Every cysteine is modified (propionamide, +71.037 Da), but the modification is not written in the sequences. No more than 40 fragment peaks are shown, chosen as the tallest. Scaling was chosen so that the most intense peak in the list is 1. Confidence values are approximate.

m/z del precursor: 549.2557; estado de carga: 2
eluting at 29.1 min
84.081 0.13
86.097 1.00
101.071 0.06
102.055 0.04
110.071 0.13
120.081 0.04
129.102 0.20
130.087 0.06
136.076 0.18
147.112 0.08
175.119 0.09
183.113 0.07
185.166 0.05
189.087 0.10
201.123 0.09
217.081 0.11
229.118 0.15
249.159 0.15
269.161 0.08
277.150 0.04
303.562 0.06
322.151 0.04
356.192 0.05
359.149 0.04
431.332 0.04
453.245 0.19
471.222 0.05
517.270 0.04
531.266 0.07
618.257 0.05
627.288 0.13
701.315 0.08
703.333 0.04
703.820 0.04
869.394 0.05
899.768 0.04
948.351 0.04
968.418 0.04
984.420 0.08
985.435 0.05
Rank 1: IDNQCPSHL
Conf.: 0.99
Competing matches: n/a
Mods: only the fixed ones
Calculated monoisotopic mass: 1096.4971 Da
Mass error: -0.3 ppm
Intensity explained: 51%
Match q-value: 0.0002
Protein: Fructose-bisphosphate aldolase B (ALDOB, Q3T0S5)
Taxon: Bos taurus
Neutral mass: 1096.497 Da
Termini: one end was not made by the enzyme
Residues whose order the peaks leave open: N3-Q4, H8-L9
Identified fragments: 86.097 Imm-L/I, 101.071 Imm-Q, 110.071 Imm-H, 201.123 a2+, 229.118 b2+, 269.161 y2+, 322.151 int. PSH, 356.192 y3+, 453.245 y4+, 471.222 b4+, 627.288 y5+, 869.394 y7+, 984.420 y8+

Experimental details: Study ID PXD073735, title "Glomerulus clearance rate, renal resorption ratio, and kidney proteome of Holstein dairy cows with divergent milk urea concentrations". The sample derives from Bos taurus. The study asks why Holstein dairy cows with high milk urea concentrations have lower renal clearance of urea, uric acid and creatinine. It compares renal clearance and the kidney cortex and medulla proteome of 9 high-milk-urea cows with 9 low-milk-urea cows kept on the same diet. The peptides result from digestion with trypsin. The instrument in this experiment was Q Exactive HF.